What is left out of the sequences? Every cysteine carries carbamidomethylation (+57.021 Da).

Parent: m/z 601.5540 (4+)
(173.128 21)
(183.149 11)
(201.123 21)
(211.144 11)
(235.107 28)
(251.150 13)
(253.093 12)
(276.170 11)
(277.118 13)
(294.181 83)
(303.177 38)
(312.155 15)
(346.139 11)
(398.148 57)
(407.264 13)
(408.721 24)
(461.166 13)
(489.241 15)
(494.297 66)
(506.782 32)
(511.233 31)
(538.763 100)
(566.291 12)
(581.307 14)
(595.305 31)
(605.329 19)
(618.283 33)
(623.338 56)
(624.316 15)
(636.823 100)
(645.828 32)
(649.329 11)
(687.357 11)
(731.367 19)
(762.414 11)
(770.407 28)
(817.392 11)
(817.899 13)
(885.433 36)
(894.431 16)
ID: MEHLISLHDLTVEDFESIFK - very high
Modified residues: none
Chemical formula: C109H167N25O34S
Calculated mass: 2402.1828 Da
Matched intensity: 71%
Taxon: Acetivibrio thermocellus
Residues whose order the peaks leave open: M1-H3, S6-D9, V12-E13, F19-K20
Ions assigned: 294.181: y2 | 407.264: y3 | 494.297: y4 | 623.338: y5 | 770.407: y6 | 885.433: y7 | 398.148: b3 | 511.233: b4 | 624.316: b5 | 538.763: b9++ | 595.305: b10++ | 645.828: b11++ | 817.392: b14++ | 276.170: y2-H2O | 605.329: y5-H2O | 636.823: b11-H2O++ | 173.128: int(IS-CO) | 201.123: int(IS) | 251.150: int(HL) | 253.093: int(HD) | 277.118: int(FE) | 817.899: b14++ M+1

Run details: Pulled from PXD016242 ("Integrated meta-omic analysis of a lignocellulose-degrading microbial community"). Sample details: organism: SEM1b microbial consortium (Ruminiclostridium thermocellum, Coprothermobacter proteolyticus, Methanothermobacter thermautotrophicus and others); material: cells from culture; medium: spruce cellulose medium; time: 13 h. Enzyme: trypsin. Instrument: Q Exactive; fragmentation: HCD.